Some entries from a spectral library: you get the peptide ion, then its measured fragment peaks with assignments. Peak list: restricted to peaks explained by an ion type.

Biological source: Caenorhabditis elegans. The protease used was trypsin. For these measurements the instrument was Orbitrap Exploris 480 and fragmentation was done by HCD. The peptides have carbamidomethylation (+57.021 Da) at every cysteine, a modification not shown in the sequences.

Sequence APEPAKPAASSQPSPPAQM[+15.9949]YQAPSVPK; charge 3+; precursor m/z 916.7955
129.102, 7 [y1-18]
141.102, 6 [a2]
157.096, 4 [int(PS-28)]
167.080, 3 [int(PS-18)]
169.096, 8 [b2]
185.092, 3 [int(PS)]
226.153, 3 [y2-18]
227.103, 4 [int(PE)]
244.164, 38 [y2]
266.147, 3 [int(PPA)]
297.189, 6 [int(PAK)]
298.138, 6 [b3]
527.318, 17 [y5]
559.276, 5 [b12-18(2+)]
568.286, 6 [b12(2+)]
568.790, 8 [b12(2+) 13C]
594.320, 6 [b6]
598.353, 3 [y6]
651.326, 4 [b14-18(2+)]
660.324, 4 [b14(2+)]
683.356, 15 [y13-64(2+)]
706.844, 4 [y13-17(2+)]
715.357, 100 [y13(2+)]
807.402, 10 [y15(2+)]
833.448, 3 [b9]
920.482, 3 [b10]
1007.508, 5 [b11]
1019.485, 3 [y9-17]
1036.505, 3 [y9]
1117.550, 4 [b12-18]
1135.567, 31 [b12]
1268.658, 3 [y12-64]
1301.652, 9 [b14-18]
1302.626, 5 [b14-17]
1319.653, 28 [b14]
1332.653, 15 [y12]
1429.706, 23 [y13]
1613.782, 7 [y15]
Estimated probability: 0.99

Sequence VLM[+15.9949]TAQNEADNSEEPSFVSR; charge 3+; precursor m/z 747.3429
175.118, 7 [y1]
185.165, 14 [a2]
202.081, 7 [int(NS)]
213.159, 10 [b2]
230.074, 5 [int(DN)]
262.150, 17 [y2]
346.688, 38 [y6(2+)]
360.194, 9 [b3]
361.214, 6 [y3]
514.269, 10 [b5-18]
532.277, 9 [b5]
660.336, 7 [b6]
692.370, 100 [y6]
821.410, 26 [y7]
903.415, 6 [b8]
950.453, 28 [y8]
1037.485, 12 [y9]
1151.517, 9 [y10]
Estimated probability: 0.99